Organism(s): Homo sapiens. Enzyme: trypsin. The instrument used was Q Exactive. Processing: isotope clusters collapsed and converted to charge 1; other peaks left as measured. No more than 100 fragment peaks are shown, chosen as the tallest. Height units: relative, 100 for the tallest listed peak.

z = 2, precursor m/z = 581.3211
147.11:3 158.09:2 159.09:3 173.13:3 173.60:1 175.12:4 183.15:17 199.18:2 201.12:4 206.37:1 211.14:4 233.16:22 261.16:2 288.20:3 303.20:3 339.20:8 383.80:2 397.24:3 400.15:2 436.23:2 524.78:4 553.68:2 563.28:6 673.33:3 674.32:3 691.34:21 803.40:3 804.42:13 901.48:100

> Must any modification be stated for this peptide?
The answer is no.

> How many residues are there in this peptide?
10 residues.

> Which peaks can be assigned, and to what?
147.11 [y1 +K], 303.20 [y3 +GV], 563.28 [y5 +ME], 691.34 [y6 +Q], 804.42 [y7 +I], 901.48 [y8 +P], 524.78 [y9²⁺ +F], 261.16 [b2 +LF], 673.33 [y6-H2O], 674.32 [y6-NH3], 233.16 [a2], 183.15 [internal-PI-CO], 211.14 [internal-PI], 339.20 [internal-PIQ]

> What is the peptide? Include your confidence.
LFPIQMEGVK
Probability: 0.99

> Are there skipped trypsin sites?
No.

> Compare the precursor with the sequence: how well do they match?
A theoretical m/z of 581.3205 puts the error at +1.1 ppm.